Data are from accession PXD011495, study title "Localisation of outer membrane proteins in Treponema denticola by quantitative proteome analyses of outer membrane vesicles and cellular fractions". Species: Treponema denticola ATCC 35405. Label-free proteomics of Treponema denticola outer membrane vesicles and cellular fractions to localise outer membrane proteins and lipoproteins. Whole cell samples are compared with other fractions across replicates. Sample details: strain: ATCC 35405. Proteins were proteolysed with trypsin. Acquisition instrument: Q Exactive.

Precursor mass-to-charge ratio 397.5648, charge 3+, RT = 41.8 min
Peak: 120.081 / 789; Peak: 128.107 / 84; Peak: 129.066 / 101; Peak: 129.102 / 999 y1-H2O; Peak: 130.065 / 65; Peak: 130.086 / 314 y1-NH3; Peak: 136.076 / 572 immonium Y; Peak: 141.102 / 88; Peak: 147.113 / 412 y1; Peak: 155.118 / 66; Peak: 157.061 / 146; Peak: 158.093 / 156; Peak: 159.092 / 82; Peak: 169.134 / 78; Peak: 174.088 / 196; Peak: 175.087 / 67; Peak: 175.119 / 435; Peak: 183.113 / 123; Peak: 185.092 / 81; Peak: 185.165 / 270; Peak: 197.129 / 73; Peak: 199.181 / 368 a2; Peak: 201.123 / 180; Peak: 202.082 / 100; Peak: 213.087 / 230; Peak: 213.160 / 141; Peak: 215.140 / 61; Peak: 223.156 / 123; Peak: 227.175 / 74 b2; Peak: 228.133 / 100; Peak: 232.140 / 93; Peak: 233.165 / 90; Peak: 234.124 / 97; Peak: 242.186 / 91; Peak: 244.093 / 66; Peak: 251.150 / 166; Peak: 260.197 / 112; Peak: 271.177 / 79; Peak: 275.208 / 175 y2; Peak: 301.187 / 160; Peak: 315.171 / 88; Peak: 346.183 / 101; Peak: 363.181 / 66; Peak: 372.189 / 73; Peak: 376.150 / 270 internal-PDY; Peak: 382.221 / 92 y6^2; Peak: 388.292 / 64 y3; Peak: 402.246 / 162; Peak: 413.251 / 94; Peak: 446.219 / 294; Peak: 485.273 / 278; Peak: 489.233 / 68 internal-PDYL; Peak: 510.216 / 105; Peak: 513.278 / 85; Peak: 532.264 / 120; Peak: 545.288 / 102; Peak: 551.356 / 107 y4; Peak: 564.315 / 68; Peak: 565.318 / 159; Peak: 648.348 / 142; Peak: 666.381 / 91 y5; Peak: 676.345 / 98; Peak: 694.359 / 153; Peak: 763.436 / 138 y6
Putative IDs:
1) LLNSPDYLKK (high, 99%)
Error: +1.6 ppm
Matched intensity: 35%
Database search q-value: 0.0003
Organism: Treponema denticola
Residues the ladder does not order: N3-S4